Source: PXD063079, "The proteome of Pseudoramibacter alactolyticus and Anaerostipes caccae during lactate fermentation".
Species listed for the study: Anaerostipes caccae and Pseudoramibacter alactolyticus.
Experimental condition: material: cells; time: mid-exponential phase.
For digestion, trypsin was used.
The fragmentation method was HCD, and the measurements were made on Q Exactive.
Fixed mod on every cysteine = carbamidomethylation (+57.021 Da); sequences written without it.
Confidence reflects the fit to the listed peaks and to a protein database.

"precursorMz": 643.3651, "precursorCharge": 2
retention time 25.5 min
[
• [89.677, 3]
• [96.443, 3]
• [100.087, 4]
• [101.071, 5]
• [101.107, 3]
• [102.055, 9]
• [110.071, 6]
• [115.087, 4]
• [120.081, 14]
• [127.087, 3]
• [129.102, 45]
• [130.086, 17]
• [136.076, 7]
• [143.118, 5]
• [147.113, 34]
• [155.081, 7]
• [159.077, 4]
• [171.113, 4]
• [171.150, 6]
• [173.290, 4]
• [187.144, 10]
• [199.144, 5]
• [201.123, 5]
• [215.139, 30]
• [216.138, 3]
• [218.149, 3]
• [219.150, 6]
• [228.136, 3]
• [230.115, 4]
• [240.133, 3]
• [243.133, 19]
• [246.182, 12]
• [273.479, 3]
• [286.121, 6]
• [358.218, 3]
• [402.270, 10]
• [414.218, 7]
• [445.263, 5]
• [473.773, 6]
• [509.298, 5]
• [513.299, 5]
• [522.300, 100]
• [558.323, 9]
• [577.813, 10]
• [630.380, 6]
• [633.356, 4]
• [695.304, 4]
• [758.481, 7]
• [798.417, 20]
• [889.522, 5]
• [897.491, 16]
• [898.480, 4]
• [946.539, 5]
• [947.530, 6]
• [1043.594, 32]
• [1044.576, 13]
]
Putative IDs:
  IEPGMKIDGVVK, probability 0.99
Mods: none
Molecular formula: C57H100N14O17S
Precursor mass error: +3.5 ppm
Share of listed intensity explained: 68%
Cleavages seen: 8 of 11
From protein: 4-hydroxy-3-methylbut-2-enyl diphosphate reductase (ispH, B0MJ43)
Residues: 467-478
Residues the ladder does not order: I1-E2, I7-D8, G9-V10
Identified fragments:
[
• [89.677, 3] <unknown>
• [96.443, 3] <unknown>
• [100.087, 4] <unknown>
• [101.071, 5] <unknown>
• [101.107, 3] <imm K>
• [102.055, 9] <imm E>
• [110.071, 6] <unknown>
• [115.087, 4] <unknown>
• [120.081, 14] <unknown>
• [127.087, 3] <internal-PG-CO>
• [129.102, 45] <y1-H2O>
• [130.086, 17] <y1-NH3>
• [136.076, 7] <unknown>
• [143.118, 5] <unknown>
• [147.113, 34] <y1>
• [155.081, 7] <internal-PG>
• [159.077, 4] <unknown>
• [171.113, 4] <unknown>
• [171.150, 6] <internal-VV-CO>
• [173.290, 4] <unknown>
• [187.144, 10] <unknown>
• [199.144, 5] <internal-VV>
• [201.123, 5] <unknown>
• [215.139, 30] <a2>
• [216.138, 3] <unknown>
• [218.149, 3] <unknown>
• [219.150, 6] <unknown>
• [228.136, 3] <unknown>
• [230.115, 4] <unknown>
• [240.133, 3] <unknown>
• [243.133, 19] <b2>
• [246.182, 12] <y2>
• [273.479, 3] <unknown>
• [286.121, 6] <internal-PGM>
• [358.218, 3] <unknown>
• [402.270, 10] <y4>
• [414.218, 7] <internal-PGMK>
• [445.263, 5] <y8 2+>
• [473.773, 6] <y9 2+>
• [509.298, 5] <unknown>
• [513.299, 5] <y10-H2O 2+>
• [522.300, 100] <y10 2+>
• [558.323, 9] <unknown>
• [577.813, 10] <y11-H2O 2+>
• [630.380, 6] <y6>
• [633.356, 4] <unknown>
• [695.304, 4] <unknown>
• [758.481, 7] <y7>
• [798.417, 20] <unknown>
• [889.522, 5] <y8>
• [897.491, 16] <unknown>
• [898.480, 4] <unknown>
• [946.539, 5] <y9>
• [947.530, 6] <unknown>
• [1043.594, 32] <y10>
• [1044.576, 13] <unknown>
]